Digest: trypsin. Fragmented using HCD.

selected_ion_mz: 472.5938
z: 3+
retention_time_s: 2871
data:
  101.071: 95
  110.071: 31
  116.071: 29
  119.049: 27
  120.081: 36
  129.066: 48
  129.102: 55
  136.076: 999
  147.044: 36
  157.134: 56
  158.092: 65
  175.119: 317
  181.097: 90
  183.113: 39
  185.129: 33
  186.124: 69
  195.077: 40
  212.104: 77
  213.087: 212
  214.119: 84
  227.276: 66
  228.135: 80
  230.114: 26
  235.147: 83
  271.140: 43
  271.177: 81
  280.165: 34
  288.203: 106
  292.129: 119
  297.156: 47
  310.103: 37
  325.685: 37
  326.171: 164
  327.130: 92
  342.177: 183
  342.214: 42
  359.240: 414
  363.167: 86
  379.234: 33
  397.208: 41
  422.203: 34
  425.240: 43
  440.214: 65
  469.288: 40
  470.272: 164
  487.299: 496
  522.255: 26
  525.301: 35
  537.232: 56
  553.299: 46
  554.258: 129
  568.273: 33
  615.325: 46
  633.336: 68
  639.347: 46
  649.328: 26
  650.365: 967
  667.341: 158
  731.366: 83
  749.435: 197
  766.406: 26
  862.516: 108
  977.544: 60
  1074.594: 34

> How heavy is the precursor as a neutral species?
The calculation (m/z − 1.00728) × 3 returns 1414.760 Da.

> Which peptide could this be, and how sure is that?
1) AGVNPDLVYQAIR, probability 0.99

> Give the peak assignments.
| m/z | ion |
|---|---|
| 175.119 | y(1) |
| 288.203 | y(2) |
| 359.240 | y(3) |
| 487.299 | y(4) |
| 650.365 | y(5) |
| 325.685 | y(5)++ |
| 749.435 | y(6) |
| 862.516 | y(7) |
| 977.544 | y(8) |
| 1074.594 | y(9) |
| 129.066 | b(2) |
| 228.135 | b(3) |
| 342.177 | b(4) |
| 554.258 | b(6) |
| 667.341 | b(7) |
| 766.406 | b(8) |
| 158.092 | y(1)-NH3 |
| 271.177 | y(2)-NH3 |
| 342.214 | y(3)-NH3 |
| 469.288 | y(4)-H2O |
| 470.272 | y(4)-NH3 |
| 633.336 | y(5)-NH3 |
| 422.203 | b(5)-NH3 |
| 537.232 | b(6)-NH3 |
| 649.328 | b(7)-H2O |
| 101.071 | a(2) |
| 639.347 | a(7) |
| 157.134 | int AI-CO |
| 185.129 | int AI |
| 186.124 | int VN-CO |
| 212.104 | int NP |
| 213.087 | int PD |
| 214.119 | int VN |
| 271.140 | int GVN |
| 292.129 | int YQ |
| 326.171 | int PDL |
| 327.130 | int NPD |
| 363.167 | int YQA |
| 425.240 | int PDLV |
| 440.214 | int NPDL |
| 136.076 | immonium Y |

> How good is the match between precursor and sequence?
The theoretical m/z is 472.5929, which gives an error of +1.9 ppm.

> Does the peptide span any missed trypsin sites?
None.

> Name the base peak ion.
The signal at m/z 136.076 corresponds to immonium Y, namely the immonium ion of tyrosine.